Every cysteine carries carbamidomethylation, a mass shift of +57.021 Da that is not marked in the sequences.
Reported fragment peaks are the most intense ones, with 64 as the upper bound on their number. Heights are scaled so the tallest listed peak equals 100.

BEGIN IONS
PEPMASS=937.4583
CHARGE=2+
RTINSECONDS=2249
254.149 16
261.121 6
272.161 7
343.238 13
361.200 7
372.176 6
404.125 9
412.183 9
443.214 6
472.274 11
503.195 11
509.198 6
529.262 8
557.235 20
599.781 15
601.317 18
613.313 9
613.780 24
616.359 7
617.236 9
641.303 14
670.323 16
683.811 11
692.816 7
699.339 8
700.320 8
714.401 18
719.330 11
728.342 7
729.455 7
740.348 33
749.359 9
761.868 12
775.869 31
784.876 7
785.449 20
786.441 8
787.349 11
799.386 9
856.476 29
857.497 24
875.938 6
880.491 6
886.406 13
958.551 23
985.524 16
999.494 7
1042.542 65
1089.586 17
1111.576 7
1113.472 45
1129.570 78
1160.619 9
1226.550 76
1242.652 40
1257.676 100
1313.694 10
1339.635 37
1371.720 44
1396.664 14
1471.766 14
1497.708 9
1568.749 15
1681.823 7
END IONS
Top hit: GADCVNPAMTGALAALWR
P(correct): 99%
Alternatives: none close
Chemical formula: C80H128N24O24S2 | Share of listed intensity explained: 23% | Backbone bonds with an ion: 10 of 17 | Observed mass: 1872.902 Da | Order taken from the database: G1-C4, G11-A12, A14-L16, W17-R18
Matched peaks: [(361.200, "y2"), (616.359, "y5"), (729.455, "y6"), (857.497, "y8"), (958.551, "y9"), (1089.586, "y10"), (1160.619, "y11"), (1257.676, "y12"), (1371.720, "y13"), (404.125, "b4"), (503.195, "b5"), (617.236, "b6")]
Further peaks fit a co-eluting peptide: LFENHPEMDIIGTALSGEAALEEVPK, charge 3, m/z 937.47; its peaks: y5 601.317, b5 641.303, y6 714.401, y8 856.476, y9 985.524, y10 1042.542, b9 1113.472, y11 1129.570, b10 1226.550, y12 1242.652, y13 1313.694, b11 1339.635, b12 1396.664, y15 1471.766, b13 1497.708, b14 1568.749, b15 1681.823

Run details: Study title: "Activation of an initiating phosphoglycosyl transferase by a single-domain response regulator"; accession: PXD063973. The material is from Myxococcus xanthus DK 1622. Recorded for this sample: strain: DK1622 background; material: cells. The proteins were cleaved with trypsin. Fragment spectra were generated by HCD and measured on Orbitrap Exploris 480.